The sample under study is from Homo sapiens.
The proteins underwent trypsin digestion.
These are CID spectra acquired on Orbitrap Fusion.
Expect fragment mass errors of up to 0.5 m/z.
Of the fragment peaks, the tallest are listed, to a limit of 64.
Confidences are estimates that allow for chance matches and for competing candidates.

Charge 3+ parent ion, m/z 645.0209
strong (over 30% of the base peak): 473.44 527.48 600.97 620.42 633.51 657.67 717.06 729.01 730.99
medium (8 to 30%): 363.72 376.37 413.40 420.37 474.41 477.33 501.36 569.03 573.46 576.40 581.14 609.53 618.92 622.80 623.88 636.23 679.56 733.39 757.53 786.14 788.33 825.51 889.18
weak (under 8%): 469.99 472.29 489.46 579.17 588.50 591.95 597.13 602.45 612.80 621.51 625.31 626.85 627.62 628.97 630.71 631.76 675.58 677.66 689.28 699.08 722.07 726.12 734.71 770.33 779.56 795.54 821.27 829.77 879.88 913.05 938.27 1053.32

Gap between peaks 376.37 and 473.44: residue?
gap=97.07; residue=proline (P); residue mass=97.05

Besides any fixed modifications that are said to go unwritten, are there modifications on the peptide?
Yes, a TMT 6/10/11-plex tag on the N-terminus, oxidation on M8 and a TMT 6/10/11-plex tag on K12.

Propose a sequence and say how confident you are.
[TMT6plex]-ETHEVLDM[Oxidation]LFPK[TMT6plex]
ID confidence: confident, 99%
Alternative assignments: n/a

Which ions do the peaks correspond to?
363.72: b4^2
376.37: y1
413.40: b5^2
469.99: b6^2
473.44: y2
474.41: y2 iso1
527.48: b7^2
600.97: b8^2
602.45: y3-18
620.42: y3
621.51: y3 iso1
657.67: b9^2
730.99: b10^2
733.39: y4
788.33: y11^2
825.51: b5

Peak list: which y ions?
y1, y2, y3, y4 and y11.